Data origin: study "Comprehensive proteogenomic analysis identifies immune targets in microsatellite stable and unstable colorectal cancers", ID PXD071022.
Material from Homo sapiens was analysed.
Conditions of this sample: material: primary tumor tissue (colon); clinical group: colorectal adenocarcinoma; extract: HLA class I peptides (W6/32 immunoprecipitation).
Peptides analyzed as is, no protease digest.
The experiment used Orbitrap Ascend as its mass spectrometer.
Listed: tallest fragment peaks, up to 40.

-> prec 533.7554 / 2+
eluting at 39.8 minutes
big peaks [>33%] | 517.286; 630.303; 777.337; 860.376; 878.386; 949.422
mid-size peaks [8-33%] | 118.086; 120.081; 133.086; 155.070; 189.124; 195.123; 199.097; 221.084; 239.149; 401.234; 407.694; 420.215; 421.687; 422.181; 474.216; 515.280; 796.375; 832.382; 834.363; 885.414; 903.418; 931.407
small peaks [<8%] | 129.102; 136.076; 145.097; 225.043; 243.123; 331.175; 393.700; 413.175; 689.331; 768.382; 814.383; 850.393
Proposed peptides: {"RLMNDM[+15.9949]TAV": "99%"}
Elemental formula: C42H75N13O15S2
Monoisotopic mass: 1065.4947 Da
Error: +1.4 ppm
Bond coverage: 6 of 8
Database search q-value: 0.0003
Protein match: Heat shock protein 105 kDa (HSPH1, Q92598)
Observed mass: 1065.496 Da
Fragment ions: {"y(1)": 118.086, "y(2)": 189.124, "b(3)": 401.234, "b(4)": 515.280, "b(5)": 630.303, "b(6)": 777.337, "b(7)": 878.386, "b(8)": 949.422, "b(7)-64": 814.383, "b(7)-18": 860.376, "b(8)-18": 931.407, "a(7)": 850.393}